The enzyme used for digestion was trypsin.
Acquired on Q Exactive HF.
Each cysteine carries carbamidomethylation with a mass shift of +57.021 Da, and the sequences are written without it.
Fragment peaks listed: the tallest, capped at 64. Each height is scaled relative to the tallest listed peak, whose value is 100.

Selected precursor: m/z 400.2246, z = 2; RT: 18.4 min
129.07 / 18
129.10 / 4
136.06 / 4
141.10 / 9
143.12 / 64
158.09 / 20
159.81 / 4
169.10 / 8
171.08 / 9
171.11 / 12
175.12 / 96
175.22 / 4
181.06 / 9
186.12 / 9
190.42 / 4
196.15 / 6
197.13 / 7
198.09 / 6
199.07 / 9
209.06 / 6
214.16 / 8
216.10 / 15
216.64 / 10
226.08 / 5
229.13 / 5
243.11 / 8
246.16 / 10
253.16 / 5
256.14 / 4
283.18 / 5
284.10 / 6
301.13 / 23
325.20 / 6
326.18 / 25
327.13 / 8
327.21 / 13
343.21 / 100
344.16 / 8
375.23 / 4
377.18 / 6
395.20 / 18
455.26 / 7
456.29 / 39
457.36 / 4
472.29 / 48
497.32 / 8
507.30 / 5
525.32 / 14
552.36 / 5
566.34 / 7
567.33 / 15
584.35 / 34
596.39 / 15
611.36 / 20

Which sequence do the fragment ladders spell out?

The uncharged mass of the precursor at m/z 400.2246 (2+) is 798.435 Da.

y series, read from the C-terminus, starting from water plus a proton (19.018):
y1 175.12: +156.10 = R
y2 246.16: +71.04 = A
y3 343.21: +97.05 = P
y4 456.29: +113.08 = L/I
y5 584.35: +128.06 = Q
Last y -> MH+ (whole peptide): 215.09 = a gap that fits N + T, or Q + S (order open)

b ions: N-terminus first, starting mass one proton (1.007):
b2 216.10: +215.09 = a gap that fits N + T, or Q + S (order open)
b3 344.16: +128.06 = Q

Putting the steps together: [gap 215.09]QLPAR. This is not a full sequence. Read L as L or I.

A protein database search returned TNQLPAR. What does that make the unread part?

The gap of 215.09 is TN, calculated 215.091.
Peptide mass: 798.435 Da (calculated).

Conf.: almost certain
Annotated peaks:
internal-PA-28	141.10
y1-17	158.09
internal-PA	169.10
y1	175.12
b2-18	198.09
b2-17	199.07
b2	216.10
y2-17	229.13
internal-NQ	243.11
y2	246.16
y3-18	325.20
y3-17	326.18
b3-17	327.13
y3	343.21
b3	344.16
y4	456.29
y5-17	567.33
y5	584.35
Apparently also in the isolation window: GIRPTVR (2+), giving b2 171.11, b3 327.21, y3 375.23, y4 472.29, b5 525.32